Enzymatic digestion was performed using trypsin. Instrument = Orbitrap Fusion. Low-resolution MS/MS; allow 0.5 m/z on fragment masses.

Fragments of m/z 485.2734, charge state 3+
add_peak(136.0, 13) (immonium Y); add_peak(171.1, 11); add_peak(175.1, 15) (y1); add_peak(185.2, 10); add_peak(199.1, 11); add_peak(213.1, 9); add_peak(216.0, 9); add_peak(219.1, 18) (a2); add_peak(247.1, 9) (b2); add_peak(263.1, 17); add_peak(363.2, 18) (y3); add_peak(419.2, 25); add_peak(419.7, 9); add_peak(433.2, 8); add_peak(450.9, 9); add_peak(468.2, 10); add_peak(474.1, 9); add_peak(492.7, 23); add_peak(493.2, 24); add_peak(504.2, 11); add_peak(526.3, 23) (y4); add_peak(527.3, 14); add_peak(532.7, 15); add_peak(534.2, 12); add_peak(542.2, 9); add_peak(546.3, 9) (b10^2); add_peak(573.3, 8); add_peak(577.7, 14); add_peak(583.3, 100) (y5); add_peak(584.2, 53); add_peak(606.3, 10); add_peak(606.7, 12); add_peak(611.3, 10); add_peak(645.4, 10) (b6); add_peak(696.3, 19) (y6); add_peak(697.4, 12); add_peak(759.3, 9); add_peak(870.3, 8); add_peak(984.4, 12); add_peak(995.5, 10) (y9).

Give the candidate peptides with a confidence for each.
FVIVEGLLGYSTR (99%)

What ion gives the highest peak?
m/z 583.3 is assigned as y5, that is, the last 5 residues (GYSTR), charge 1+.